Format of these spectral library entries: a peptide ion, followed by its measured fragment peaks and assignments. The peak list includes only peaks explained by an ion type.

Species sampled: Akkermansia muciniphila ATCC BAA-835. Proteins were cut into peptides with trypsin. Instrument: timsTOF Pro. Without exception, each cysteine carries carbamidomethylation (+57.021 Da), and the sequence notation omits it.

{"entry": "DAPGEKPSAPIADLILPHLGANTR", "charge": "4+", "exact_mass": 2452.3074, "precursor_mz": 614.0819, "mzs": [235.116, 342.204, 397.206, 412.220, 518.268, 532.272, 596.304, 602.860, 631.350, 660.373, 695.888, 768.408, 853.398, 865.461, 968.539, 978.547, 1091.623, 1134.128, 1319.743, 1390.770, 1503.864, 1600.908, 2267.248], "intensities": [64, 79, 50, 64, 277, 229, 53, 89, 179, 88, 218, 97, 190, 999, 43, 227, 209, 346, 178, 557, 270, 379, 593], "assignment": ["int PH", "int DLI", "int PIAD", "int PGEK", "y5+", "b11++", "int PGEKPS", "y11++", "y6+", "y12++", "y13++", "y7+", "b9+", "y8+", "b19++", "y9+", "y10+", "y22++", "y12+", "y13+", "y14+", "y15+", "y22+"]}
Reliability: confident

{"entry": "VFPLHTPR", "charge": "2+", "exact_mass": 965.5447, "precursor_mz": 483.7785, "mzs": [239.113, 272.171, 373.222, 449.248, 492.267, 493.251, 510.278, 623.361, 702.403, 703.390, 720.413, 867.481, 966.550], "intensities": [23, 25, 56, 12, 47, 18, 328, 243, 51, 21, 999, 183, 85], "assignment": ["int HT", "y2+", "y3+", "int PLHT", "y4-H2O+", "y4-NH3+", "y4+", "y5+", "y6-H2O+", "y6-NH3+", "y6+", "y7+", "precursor+"]}
Reliability: confident

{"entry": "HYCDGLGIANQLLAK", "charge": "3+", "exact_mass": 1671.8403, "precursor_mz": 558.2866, "mzs": [218.148, 331.228, 333.085, 355.234, 443.142, 444.320, 552.284, 555.346, 572.376, 576.189, 605.215, 615.197, 633.207, 686.417, 718.293, 740.427, 746.293, 757.455, 785.300, 803.310, 916.389, 927.555], "intensities": [39, 63, 43, 47, 47, 91, 129, 77, 101, 55, 45, 63, 620, 390, 101, 186, 140, 999, 55, 785, 73, 166], "assignment": ["y2+", "y3+", "int CDG", "int QLL", "b3-H2O+", "y4+", "precursor-H2O+++", "y5-NH3+", "y5+", "b4+", "a5+", "b5-H2O+", "b5+", "y6+", "a6+", "y7-NH3+", "b6+", "y7+", "b7-H2O+", "b7+", "b8+", "y9+"]}
Reliability: confident